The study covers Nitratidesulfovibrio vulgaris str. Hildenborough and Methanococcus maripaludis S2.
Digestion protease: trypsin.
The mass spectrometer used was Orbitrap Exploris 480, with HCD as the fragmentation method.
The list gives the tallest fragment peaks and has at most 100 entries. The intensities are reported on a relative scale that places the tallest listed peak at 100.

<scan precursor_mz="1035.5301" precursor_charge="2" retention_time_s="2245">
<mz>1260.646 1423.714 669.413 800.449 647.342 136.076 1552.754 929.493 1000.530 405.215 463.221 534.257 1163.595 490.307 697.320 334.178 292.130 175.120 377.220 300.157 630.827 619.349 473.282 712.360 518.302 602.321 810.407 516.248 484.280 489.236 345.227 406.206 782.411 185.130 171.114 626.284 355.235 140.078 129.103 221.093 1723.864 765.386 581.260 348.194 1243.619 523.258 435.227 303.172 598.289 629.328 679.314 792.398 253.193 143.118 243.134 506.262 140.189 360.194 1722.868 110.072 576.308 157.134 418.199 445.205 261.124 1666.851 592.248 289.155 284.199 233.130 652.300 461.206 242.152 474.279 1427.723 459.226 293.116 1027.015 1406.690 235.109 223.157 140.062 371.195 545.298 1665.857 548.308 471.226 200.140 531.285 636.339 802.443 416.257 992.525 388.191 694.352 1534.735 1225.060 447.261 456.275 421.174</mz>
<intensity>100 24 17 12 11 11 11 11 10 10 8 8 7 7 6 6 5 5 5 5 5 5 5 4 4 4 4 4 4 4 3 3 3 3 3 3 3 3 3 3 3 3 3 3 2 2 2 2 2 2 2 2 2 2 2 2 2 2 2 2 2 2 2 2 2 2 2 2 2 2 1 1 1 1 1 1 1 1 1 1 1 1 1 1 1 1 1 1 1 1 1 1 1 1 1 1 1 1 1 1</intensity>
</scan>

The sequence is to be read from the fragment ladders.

The precursor, m/z 1035.5301 with charge state 2+, has neutral mass 2069.046 Da.

Starting from water plus a proton (19.018), the y series reads from the C-terminus:
y1 175.120: +156.102 = R
y3 345.227: +170.107 = possibly A + V, or G + L/I (order not shown)
y4 473.282: +128.055 = Q
y6 669.413: +196.131 = possibly P + V (order not shown)
y7 800.449: +131.036 = M
y8 929.493: +129.044 = E
y9 1000.530: +71.037 = A
y10 1163.595: +163.065 = Y
y11 1260.646: +97.051 = P
y12 1423.714: +163.068 = Y
y13 1552.754: +129.040 = E
y15 1722.868: +170.114 = possibly A + V, or G + L/I (order not shown)
Difference between MH+ and the last y ion: 347.18 = a gap (residues unknown)

b ladder (N-terminus first), start = proton (1.007):
b2 185.130: +184.123 = possibly A + L/I (order not shown)
b3 348.194: +163.064 = Y
b4 405.215: +57.021 = G
b5 518.302: +113.087 = L/I
b6 647.342: +129.040 = E
b7 810.407: +163.065 = Y

Reading, N- to C-terminus: [gap 184.123]YGLEYPYAEM[gap 196.131]Q[gap 170.107]R (unresolved stretches are given as masses). Each L may be isoleucine.

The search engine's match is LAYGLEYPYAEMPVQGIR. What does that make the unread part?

184.123: LA, 184.121 by calculation
196.131: PV, 196.121 by calculation
170.107: GI, 170.106 by calculation
Calculated mass 2069.029 Da; observed 2069.046 Da.

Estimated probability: 99%
Peak identities:
| m/z | ion |
|---|---|
| 175.120 | y(1) |
| 345.227 | y(3) |
| 473.282 | y(4) |
| 669.413 | y(6) |
| 800.449 | y(7) |
| 929.493 | y(8) |
| 1000.530 | y(9) |
| 1163.595 | y(10) |
| 1260.646 | y(11) |
| 630.827 | y(11)^2 |
| 1423.714 | y(12) |
| 712.360 | y(12)^2 |
| 1552.754 | y(13) |
| 1722.868 | y(15) |
| 185.130 | b(2) |
| 348.194 | b(3) |
| 405.215 | b(4) |
| 518.302 | b(5) |
| 647.342 | b(6) |
| 810.407 | b(7) |
| 1243.619 | y(11)-NH3 |
| 1406.690 | y(12)-NH3 |
| 1534.735 | y(13)-H2O |
| 629.328 | b(6)-H2O |
| 792.398 | b(7)-H2O |
| 157.134 | a(2) |
| 377.220 | a(4) |
| 490.307 | a(5) |
| 619.349 | a(6) |
| 782.411 | a(7) |
| 1027.015 | precursor-NH3^2 |
| 143.118 | internal-GL-CO |
| 171.114 | internal-GL |
| 221.093 | internal-YG |
| 233.130 | internal-YP-CO |
| 235.109 | internal-AY |
| 243.134 | internal-LE |
| 261.124 | internal-YP |
| 292.130 | internal-AYG |
| 293.116 | internal-EY |
| 300.157 | internal-GLE |
| 334.178 | internal-YGL |
| 461.206 | internal-PYAE |
| 463.221 | internal-YGLE |
| 592.248 | internal-PYAEM |
| 136.076 | immonium Y |
| 1723.864 | y(15) 13C |